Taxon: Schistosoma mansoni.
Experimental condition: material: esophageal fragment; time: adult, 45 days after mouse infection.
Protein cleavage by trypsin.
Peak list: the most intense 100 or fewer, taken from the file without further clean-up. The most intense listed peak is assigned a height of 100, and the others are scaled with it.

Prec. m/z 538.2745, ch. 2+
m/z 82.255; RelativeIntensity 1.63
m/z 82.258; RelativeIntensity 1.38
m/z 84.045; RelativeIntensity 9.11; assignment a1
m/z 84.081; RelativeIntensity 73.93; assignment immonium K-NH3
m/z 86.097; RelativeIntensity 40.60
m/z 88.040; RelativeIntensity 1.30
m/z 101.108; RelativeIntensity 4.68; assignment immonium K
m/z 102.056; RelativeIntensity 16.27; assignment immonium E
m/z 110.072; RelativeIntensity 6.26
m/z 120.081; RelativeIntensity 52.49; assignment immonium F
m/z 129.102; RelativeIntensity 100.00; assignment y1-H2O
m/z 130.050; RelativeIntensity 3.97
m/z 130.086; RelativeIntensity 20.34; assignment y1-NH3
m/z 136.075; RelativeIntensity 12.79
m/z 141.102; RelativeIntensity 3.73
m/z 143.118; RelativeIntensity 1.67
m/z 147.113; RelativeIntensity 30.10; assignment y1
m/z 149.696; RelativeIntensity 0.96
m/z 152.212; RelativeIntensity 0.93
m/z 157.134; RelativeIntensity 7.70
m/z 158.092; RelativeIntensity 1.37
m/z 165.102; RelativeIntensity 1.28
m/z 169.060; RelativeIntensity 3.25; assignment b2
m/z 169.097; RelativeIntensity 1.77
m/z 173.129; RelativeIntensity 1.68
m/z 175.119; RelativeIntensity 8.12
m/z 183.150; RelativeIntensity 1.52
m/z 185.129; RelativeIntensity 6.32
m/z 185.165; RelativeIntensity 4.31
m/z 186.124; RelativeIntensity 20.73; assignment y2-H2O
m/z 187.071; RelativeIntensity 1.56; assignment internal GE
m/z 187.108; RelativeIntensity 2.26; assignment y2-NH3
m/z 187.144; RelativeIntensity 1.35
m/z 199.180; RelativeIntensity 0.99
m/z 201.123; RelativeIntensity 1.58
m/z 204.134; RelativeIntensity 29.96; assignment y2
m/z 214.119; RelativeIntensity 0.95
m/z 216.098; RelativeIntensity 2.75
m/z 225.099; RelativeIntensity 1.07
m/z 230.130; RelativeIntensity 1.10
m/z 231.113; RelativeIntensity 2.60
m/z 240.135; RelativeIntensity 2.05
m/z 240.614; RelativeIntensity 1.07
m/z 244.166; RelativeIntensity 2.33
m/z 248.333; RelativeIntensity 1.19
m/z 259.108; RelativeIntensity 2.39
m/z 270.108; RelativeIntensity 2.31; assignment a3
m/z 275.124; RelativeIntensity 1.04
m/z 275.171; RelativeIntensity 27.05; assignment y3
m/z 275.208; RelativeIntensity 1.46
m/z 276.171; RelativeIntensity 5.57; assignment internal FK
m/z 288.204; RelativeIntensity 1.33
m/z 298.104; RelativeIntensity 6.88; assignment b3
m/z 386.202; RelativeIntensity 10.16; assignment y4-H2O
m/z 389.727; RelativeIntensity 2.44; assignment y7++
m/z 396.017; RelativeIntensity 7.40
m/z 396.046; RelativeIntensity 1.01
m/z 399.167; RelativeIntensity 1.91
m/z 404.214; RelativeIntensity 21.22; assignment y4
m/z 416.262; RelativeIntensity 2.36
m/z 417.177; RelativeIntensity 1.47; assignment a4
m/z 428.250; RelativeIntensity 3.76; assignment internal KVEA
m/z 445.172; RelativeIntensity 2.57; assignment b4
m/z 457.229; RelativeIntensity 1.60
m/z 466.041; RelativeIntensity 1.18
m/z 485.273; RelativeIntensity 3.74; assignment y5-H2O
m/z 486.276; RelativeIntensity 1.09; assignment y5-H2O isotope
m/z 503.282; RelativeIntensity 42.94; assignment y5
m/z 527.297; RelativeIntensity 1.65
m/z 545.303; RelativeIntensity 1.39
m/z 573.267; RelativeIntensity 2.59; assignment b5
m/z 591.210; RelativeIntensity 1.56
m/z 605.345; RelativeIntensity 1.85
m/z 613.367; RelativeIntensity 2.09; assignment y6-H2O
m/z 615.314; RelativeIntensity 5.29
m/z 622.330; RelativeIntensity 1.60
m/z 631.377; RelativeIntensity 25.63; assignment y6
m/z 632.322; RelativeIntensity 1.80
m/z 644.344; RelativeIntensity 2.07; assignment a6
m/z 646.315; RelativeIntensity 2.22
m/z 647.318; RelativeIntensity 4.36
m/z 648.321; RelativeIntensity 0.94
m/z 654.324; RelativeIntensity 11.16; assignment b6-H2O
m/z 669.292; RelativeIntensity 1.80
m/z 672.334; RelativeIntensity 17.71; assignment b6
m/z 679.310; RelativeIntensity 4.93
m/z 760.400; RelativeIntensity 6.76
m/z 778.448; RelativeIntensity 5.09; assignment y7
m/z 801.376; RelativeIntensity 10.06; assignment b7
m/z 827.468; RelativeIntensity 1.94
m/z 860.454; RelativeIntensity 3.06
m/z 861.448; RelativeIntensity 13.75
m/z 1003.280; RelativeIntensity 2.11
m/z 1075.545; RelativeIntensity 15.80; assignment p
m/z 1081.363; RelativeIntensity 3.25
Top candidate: [-17.0265]-QGEFKVEAGK
How sure: 99%
Elemental formula: C48H74N12O16; Theoretical neutral mass: 1074.5346 Da; Precursor mass error: -0.1 ppm; Backbone bonds with an ion: 8 of 9; Observed mass: 1074.534 Da